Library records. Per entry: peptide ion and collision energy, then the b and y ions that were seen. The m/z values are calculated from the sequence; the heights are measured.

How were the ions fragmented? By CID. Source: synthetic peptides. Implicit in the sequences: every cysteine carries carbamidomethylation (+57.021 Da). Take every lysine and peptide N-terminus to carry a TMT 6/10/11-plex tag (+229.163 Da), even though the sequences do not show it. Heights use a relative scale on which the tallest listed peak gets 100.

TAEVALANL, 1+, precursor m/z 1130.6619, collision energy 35
<mz>331.218</mz><i>1</i> b1
<mz>402.255</mz><i>4</i> b2
<mz>531.298</mz><i>30</i> b3
<mz>630.366</mz><i>36</i> b4
<mz>701.403</mz><i>69</i> b5
<mz>814.487</mz><i>91</i> b6
<mz>885.524</mz><i>100</i> b7
<mz>999.567</mz><i>51</i> b8

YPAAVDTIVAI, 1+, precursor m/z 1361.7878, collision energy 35
<mz>393.234</mz><i>4</i> b1
<mz>561.323</mz><i>6</i> b3
<mz>632.361</mz><i>13</i> b4
<mz>731.429</mz><i>17</i> b5
<mz>846.456</mz><i>59</i> b6
<mz>947.504</mz><i>37</i> b7
<mz>969.562</mz><i>6</i> y10
<mz>1060.588</mz><i>73</i> b8
<mz>1159.656</mz><i>100</i> b9
<mz>1230.693</mz><i>77</i> b10

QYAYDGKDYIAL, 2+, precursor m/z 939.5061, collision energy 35
<mz>358.229</mz><i>6</i> b1
<mz>521.292</mz><i>7</i> b2
<mz>592.329</mz><i>8</i> b3
<mz>642.853</mz><i>6</i> b7²⁺
<mz>643.845</mz><i>2</i> y9²⁺
<mz>700.367</mz><i>100</i> b8²⁺
<mz>755.393</mz><i>6</i> b4
<mz>781.898</mz><i>55</i> b9²⁺
<mz>838.440</mz><i>81</i> b10²⁺
<mz>870.419</mz><i>55</i> b5
<mz>873.959</mz><i>50</i> b11²⁺
<mz>1008.593</mz><i>47</i> y7
<mz>1123.620</mz><i>6</i> y8
<mz>1286.683</mz><i>6</i> y9
<mz>1357.720</mz><i>7</i> y10
<mz>1520.783</mz><i>7</i> y11